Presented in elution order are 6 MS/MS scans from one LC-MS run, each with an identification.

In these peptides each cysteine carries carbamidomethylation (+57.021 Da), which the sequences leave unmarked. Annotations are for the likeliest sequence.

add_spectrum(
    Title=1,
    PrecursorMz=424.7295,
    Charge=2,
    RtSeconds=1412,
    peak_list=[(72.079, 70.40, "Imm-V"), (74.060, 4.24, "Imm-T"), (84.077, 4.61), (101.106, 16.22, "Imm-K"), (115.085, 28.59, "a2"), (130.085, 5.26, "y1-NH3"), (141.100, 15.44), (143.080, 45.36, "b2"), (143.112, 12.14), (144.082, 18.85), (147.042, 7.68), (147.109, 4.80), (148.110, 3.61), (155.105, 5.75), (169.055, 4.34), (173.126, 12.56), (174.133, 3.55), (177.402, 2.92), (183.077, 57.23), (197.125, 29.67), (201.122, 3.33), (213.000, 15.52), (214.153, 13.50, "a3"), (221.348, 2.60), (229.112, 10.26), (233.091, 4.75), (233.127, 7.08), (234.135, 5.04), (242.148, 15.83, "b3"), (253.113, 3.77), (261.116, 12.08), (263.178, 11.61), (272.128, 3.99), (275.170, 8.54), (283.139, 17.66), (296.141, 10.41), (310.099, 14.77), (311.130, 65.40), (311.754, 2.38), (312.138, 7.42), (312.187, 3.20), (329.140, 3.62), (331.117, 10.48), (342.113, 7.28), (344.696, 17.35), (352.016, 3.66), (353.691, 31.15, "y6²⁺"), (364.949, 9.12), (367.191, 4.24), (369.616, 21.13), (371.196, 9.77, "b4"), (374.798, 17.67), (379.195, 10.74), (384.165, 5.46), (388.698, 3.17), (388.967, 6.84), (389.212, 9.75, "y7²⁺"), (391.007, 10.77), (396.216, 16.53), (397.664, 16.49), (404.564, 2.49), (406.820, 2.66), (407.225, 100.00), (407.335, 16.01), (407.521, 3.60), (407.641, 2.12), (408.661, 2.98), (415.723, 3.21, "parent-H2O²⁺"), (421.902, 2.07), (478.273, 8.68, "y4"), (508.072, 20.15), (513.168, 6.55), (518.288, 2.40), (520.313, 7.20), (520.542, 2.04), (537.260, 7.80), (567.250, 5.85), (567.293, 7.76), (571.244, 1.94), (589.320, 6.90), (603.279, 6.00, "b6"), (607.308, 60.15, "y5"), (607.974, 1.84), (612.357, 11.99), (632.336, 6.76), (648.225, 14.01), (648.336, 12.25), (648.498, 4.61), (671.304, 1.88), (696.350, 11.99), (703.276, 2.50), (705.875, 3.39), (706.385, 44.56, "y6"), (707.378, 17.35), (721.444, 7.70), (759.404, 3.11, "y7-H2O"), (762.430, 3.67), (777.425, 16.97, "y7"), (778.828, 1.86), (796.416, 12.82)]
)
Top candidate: AAVETMVK
P(correct): 90%
Theoretical neutral mass: 847.4473 Da; Precursor mass error: -3.4 ppm; Source protein: Short-chain type (L484_002836, W9QIF4); Precursor neutral mass: 847.444 Da; Order taken from the database: T5-M6, V7-K8

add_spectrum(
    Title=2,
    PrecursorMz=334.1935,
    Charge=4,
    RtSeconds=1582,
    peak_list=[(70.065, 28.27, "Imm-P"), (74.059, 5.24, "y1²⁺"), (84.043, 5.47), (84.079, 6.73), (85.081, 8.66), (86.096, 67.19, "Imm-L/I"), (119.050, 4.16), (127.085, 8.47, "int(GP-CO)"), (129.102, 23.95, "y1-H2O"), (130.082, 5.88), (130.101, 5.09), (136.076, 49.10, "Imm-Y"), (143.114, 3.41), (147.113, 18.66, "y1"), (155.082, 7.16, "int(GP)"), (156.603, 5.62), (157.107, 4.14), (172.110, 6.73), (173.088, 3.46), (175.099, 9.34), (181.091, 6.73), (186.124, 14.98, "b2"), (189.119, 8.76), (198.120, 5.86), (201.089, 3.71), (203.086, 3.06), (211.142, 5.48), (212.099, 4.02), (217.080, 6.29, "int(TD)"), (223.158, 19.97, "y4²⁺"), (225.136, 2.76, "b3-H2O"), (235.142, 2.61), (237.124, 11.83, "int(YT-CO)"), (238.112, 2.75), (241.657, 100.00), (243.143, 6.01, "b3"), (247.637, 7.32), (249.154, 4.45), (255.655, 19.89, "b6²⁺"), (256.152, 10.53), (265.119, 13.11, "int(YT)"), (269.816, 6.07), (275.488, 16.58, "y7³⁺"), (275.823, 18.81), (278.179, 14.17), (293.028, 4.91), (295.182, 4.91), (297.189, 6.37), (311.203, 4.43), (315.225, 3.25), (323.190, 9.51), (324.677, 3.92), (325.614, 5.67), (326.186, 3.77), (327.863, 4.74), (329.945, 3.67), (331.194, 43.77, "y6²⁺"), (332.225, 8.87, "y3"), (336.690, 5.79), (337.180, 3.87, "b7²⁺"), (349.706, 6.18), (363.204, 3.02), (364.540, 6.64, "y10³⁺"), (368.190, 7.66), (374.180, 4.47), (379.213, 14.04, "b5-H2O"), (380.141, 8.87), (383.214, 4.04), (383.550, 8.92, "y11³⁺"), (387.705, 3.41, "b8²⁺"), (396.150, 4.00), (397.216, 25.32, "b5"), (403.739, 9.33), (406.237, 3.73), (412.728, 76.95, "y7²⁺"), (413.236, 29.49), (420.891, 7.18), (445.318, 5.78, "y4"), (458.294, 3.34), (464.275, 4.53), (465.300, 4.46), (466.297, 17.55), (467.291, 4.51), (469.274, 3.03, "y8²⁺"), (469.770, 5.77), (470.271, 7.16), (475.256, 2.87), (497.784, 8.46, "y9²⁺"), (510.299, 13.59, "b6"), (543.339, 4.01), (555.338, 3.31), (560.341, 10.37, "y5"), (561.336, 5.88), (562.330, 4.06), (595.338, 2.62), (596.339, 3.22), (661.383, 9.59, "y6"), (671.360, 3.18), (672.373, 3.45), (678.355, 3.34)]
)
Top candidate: GKGPGLYTDIGKK
P(correct): 99%
Theoretical neutral mass: 1332.7402 Da; Precursor mass error: +3.5 ppm; Source protein: Mitochondrial outer membrane protein porin of 34 kDa (L484_001516, W9QZM5); Precursor neutral mass: 1332.745 Da; Order taken from the database: G1-K2, G11-K12

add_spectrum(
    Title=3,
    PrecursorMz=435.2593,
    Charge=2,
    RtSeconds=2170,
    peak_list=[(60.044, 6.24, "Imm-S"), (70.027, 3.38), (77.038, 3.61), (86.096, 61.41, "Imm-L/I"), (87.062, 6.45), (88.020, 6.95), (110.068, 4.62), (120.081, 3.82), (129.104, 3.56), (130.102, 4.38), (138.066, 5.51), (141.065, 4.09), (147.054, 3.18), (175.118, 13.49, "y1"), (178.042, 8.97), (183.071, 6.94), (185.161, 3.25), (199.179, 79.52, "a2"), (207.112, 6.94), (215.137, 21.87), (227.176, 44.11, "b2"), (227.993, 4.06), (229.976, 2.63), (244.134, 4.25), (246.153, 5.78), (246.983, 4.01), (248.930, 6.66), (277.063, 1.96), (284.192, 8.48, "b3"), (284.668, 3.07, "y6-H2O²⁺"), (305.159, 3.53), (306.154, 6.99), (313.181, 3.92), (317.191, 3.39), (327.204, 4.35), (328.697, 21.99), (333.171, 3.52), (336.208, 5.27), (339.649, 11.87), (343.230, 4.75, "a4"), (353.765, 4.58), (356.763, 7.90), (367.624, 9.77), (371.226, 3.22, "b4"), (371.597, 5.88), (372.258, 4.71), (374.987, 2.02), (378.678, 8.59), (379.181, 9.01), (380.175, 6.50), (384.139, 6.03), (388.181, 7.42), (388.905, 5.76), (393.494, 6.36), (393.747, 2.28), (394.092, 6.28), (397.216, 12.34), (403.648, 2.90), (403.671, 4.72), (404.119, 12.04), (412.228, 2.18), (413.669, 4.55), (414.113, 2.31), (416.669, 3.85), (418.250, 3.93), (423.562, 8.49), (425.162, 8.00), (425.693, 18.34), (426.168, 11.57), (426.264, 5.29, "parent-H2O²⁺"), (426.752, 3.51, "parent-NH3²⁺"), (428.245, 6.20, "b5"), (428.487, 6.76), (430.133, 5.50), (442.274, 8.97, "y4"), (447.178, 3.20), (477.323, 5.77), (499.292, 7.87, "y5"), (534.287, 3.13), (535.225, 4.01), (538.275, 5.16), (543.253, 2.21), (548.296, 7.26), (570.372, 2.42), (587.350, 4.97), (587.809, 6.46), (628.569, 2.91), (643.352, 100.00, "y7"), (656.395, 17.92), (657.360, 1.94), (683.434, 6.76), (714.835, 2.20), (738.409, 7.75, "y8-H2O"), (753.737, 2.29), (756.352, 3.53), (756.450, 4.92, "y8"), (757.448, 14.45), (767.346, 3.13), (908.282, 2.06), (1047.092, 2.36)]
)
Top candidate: ILGSGPLGR
P(correct): 90%
Theoretical neutral mass: 868.5131 Da; Precursor mass error: -10.3 ppm; Source protein: Dihydrolipoamide acetyltransferase component of pyruvate dehydrogenase complex (L484_016448, W9R816); Precursor neutral mass: 868.504 Da; Order taken from the database: P6-G8

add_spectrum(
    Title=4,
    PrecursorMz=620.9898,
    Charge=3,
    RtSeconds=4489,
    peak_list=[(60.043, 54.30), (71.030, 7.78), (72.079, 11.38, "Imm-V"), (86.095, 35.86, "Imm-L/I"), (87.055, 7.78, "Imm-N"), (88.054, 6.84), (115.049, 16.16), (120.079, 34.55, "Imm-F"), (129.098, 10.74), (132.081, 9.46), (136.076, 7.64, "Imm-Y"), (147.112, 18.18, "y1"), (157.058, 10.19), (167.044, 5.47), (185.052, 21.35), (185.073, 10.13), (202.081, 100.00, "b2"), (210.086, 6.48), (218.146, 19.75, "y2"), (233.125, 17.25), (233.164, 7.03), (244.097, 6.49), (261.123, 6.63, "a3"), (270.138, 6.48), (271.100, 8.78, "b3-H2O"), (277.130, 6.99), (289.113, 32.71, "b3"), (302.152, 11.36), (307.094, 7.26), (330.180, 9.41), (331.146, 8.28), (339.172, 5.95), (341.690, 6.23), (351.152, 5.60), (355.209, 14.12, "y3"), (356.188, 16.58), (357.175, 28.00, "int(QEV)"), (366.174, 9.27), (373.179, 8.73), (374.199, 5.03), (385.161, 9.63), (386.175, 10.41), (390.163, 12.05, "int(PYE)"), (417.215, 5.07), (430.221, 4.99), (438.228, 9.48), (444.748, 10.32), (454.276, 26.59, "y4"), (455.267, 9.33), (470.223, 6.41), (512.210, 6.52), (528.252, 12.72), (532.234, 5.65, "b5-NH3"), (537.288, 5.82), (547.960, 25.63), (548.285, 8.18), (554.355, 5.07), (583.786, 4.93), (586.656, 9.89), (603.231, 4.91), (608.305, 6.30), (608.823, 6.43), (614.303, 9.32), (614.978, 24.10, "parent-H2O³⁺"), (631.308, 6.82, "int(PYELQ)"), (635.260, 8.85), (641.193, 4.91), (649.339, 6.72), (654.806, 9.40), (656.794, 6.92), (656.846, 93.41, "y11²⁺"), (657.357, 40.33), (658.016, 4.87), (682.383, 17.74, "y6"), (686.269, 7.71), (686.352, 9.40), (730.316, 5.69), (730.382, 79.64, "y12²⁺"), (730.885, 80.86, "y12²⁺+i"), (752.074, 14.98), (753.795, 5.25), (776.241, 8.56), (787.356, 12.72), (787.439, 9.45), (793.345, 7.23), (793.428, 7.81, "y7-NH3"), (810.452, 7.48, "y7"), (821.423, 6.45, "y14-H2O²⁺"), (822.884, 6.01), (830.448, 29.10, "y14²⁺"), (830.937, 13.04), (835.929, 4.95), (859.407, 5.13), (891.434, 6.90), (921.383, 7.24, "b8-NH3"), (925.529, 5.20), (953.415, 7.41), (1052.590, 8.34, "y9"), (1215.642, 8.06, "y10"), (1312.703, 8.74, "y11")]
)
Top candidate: SNSLFPYELQEVVHAK
P(correct): 99%
Theoretical neutral mass: 1859.9418 Da; Precursor mass error: +3.1 ppm; Source protein: Cysteine proteinase inhibitor (L484_024003, W9RNY7); Precursor neutral mass: 1859.948 Da; Order taken from the database: S1-N2, E8-L9, E11-V12

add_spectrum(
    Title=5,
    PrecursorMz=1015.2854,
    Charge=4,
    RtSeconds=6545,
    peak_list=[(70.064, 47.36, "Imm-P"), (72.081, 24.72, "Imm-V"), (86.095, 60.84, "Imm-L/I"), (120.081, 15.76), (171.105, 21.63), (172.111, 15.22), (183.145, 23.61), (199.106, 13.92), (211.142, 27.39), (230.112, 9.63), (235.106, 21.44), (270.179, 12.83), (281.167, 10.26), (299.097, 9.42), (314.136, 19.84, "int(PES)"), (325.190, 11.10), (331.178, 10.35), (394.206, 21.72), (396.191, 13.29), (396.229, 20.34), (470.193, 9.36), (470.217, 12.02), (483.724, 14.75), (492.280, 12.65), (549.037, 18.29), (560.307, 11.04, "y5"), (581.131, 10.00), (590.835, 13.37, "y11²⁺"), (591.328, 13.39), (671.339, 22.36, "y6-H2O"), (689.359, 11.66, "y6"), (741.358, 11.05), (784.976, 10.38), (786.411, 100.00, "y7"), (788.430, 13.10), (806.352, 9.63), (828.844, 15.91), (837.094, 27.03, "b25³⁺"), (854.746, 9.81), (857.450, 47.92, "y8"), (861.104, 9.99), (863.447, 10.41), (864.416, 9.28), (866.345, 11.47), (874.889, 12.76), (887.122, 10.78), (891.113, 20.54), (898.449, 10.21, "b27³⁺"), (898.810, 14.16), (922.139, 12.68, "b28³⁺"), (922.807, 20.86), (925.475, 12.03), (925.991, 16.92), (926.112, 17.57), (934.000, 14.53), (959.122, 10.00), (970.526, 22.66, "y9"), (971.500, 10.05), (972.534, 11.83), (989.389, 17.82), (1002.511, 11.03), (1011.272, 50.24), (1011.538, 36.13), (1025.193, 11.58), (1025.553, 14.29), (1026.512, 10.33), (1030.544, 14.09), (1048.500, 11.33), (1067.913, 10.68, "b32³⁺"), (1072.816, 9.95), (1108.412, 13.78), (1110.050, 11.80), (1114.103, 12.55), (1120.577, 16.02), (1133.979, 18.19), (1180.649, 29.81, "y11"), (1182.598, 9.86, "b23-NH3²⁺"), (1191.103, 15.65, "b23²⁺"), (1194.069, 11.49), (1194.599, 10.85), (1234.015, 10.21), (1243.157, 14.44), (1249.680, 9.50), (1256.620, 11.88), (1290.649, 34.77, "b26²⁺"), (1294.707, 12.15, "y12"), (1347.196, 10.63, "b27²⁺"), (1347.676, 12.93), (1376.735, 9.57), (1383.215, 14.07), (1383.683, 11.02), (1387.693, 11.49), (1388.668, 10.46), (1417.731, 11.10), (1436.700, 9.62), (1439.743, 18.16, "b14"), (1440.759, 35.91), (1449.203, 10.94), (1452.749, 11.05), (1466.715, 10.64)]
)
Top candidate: AEISEASKNPEALVLEAIHSAGYAGALANPLLAPESAINR
P(correct): 90%
Theoretical neutral mass: 4057.1120 Da; Precursor mass error: +0.1 ppm; Precursor neutral mass: 4057.112 Da; Order taken from the database: A1-V14, L15-Y23, A24-G25, P30-L31, S36-R40

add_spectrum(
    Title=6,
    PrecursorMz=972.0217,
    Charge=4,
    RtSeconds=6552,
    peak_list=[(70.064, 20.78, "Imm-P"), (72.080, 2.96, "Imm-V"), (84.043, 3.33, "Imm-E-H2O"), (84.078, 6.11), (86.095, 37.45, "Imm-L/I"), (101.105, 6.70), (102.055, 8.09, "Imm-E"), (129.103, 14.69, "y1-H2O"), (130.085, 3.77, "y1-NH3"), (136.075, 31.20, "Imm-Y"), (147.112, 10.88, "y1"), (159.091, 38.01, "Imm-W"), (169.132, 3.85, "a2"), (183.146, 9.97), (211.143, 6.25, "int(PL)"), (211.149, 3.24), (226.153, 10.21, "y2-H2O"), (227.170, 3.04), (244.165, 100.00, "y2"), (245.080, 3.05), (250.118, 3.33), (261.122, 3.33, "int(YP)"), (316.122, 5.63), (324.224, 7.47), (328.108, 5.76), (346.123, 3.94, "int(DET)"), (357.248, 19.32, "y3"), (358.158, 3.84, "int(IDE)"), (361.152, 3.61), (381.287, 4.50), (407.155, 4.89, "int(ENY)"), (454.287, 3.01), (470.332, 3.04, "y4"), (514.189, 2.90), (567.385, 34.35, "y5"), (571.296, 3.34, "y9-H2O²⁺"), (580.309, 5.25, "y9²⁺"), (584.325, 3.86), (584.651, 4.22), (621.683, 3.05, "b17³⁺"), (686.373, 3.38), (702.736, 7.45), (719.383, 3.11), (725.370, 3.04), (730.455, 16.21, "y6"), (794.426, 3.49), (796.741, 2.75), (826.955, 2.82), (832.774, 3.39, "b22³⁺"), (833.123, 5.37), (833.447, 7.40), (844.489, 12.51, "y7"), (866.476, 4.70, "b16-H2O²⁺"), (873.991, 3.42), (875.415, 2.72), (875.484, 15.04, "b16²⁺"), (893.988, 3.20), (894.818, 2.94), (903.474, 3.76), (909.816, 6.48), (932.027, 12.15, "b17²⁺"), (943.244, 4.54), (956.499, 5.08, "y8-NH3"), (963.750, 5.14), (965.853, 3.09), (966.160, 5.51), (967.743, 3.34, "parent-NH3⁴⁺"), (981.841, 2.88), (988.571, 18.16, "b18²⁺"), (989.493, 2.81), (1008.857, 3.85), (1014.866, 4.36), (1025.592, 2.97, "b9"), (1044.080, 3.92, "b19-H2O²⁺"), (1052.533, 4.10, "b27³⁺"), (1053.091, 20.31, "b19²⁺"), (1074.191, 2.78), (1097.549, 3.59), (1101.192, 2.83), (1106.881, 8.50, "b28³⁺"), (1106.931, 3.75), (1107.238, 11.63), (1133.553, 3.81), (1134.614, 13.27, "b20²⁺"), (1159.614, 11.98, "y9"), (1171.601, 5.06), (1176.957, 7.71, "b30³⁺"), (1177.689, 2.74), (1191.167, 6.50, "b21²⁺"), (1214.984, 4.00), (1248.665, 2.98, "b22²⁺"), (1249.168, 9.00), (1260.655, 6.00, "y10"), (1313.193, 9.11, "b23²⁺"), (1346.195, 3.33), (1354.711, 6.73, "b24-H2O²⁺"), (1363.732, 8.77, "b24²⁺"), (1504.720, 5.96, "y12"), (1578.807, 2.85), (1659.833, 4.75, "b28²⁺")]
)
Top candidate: VPVLVHHDKPLAESQVILEYIDETWENYPILPK
P(correct): 99%
Theoretical neutral mass: 3884.0400 Da; Precursor mass error: +4.5 ppm; Precursor neutral mass: 3884.058 Da; Order taken from the database: V1-K9, P10-V16, W25-E26

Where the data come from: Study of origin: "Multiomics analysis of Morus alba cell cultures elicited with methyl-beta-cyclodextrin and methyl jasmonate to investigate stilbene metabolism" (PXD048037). This one is from Morus alba. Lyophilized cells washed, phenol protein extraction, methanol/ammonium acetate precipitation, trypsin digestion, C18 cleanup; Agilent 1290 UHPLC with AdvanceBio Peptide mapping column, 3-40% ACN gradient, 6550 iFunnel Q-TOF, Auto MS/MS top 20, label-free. The sample: material: suspension culture cells; extract: total protein, phenol extraction, tryptic digest; time: 72 h. Peptides were produced with trypsin as the protease. Spectra were recorded on 6550 iFunnel Q-TOF LC/MS using CID fragmentation.